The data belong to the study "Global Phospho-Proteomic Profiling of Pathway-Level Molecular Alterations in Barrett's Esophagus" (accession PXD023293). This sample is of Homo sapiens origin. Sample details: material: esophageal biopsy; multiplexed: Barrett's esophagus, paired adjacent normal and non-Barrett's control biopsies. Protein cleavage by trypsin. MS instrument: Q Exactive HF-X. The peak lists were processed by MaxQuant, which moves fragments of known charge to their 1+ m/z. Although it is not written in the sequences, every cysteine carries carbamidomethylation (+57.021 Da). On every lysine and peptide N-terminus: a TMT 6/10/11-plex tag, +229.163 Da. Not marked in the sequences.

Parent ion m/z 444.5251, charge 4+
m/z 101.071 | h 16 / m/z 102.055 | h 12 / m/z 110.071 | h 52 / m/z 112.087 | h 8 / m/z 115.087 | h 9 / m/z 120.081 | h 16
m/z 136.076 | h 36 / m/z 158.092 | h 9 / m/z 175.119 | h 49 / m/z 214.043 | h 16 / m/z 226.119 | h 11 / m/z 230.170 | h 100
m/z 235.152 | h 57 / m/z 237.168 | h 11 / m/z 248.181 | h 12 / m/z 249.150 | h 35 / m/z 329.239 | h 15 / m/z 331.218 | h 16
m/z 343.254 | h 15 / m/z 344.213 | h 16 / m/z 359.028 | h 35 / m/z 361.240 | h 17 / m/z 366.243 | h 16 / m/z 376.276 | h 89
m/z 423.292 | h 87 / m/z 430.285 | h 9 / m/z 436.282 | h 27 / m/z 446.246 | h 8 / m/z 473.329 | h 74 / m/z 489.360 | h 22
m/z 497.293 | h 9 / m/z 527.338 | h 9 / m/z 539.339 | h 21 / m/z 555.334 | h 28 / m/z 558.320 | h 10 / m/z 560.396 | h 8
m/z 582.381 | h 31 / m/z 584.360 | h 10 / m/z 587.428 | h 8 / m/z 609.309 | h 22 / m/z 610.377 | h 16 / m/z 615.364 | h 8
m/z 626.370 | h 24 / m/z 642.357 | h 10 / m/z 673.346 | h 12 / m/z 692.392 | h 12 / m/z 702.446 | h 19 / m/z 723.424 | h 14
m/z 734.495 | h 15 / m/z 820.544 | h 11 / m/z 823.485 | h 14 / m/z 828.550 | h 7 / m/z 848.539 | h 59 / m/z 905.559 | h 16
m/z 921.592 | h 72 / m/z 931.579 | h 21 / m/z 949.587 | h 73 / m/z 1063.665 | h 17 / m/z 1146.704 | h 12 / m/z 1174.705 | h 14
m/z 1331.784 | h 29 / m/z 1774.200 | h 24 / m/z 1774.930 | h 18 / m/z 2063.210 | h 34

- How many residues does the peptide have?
  Residue count: 9.

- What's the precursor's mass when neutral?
  The value is 1774.071 Da, the product of (m/z − 1.00728) and 4.

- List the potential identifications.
  1. KFNTPQQPK, probability 99%

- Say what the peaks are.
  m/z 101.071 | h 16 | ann Imm-Q / m/z 102.055 | h 12 | ann n/a / m/z 110.071 | h 52 | ann n/a / m/z 112.087 | h 8 | ann n/a / m/z 115.087 | h 9 | ann n/a / m/z 120.081 | h 16 | ann Imm-F
m/z 136.076 | h 36 | ann n/a / m/z 158.092 | h 9 | ann n/a / m/z 175.119 | h 49 | ann n/a / m/z 214.043 | h 16 | ann n/a / m/z 226.119 | h 11 | ann n/a / m/z 230.170 | h 100 | ann intact tag
m/z 235.152 | h 57 | ann n/a / m/z 237.168 | h 11 | ann y(2)^2 / m/z 248.181 | h 12 | ann n/a / m/z 249.150 | h 35 | ann n/a / m/z 329.239 | h 15 | ann n/a / m/z 331.218 | h 16 | ann n/a
m/z 343.254 | h 15 | ann n/a / m/z 344.213 | h 16 | ann n/a / m/z 359.028 | h 35 | ann n/a / m/z 361.240 | h 17 | ann n/a / m/z 366.243 | h 16 | ann n/a / m/z 376.276 | h 89 | ann y(1)
m/z 423.292 | h 87 | ann n/a / m/z 430.285 | h 9 | ann n/a / m/z 436.282 | h 27 | ann n/a / m/z 446.246 | h 8 | ann n/a / m/z 473.329 | h 74 | ann y(2) / m/z 489.360 | h 22 | ann n/a
m/z 497.293 | h 9 | ann n/a / m/z 527.338 | h 9 | ann n/a / m/z 539.339 | h 21 | ann n/a / m/z 555.334 | h 28 | ann n/a / m/z 558.320 | h 10 | ann n/a / m/z 560.396 | h 8 | ann n/a
m/z 582.381 | h 31 | ann n/a / m/z 584.360 | h 10 | ann y(3)-NH3 / m/z 587.428 | h 8 | ann b(1) / m/z 609.309 | h 22 | ann n/a / m/z 610.377 | h 16 | ann n/a / m/z 615.364 | h 8 | ann n/a
m/z 626.370 | h 24 | ann n/a / m/z 642.357 | h 10 | ann n/a / m/z 673.346 | h 12 | ann n/a / m/z 692.392 | h 12 | ann n/a / m/z 702.446 | h 19 | ann n/a / m/z 723.424 | h 14 | ann n/a
m/z 734.495 | h 15 | ann b(2) / m/z 820.544 | h 11 | ann a(3) / m/z 823.485 | h 14 | ann n/a / m/z 828.550 | h 7 | ann n/a / m/z 848.539 | h 59 | ann b(3) / m/z 905.559 | h 16 | ann n/a
m/z 921.592 | h 72 | ann a(4) / m/z 931.579 | h 21 | ann b(4)-H2O / m/z 949.587 | h 73 | ann b(4) / m/z 1063.665 | h 17 | ann n/a / m/z 1146.704 | h 12 | ann a(6) / m/z 1174.705 | h 14 | ann b(6)
m/z 1331.784 | h 29 | ann n/a / m/z 1774.200 | h 24 | ann n/a / m/z 1774.930 | h 18 | ann n/a / m/z 2063.210 | h 34 | ann n/a

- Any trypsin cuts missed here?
  1, on the C-terminal side of K1.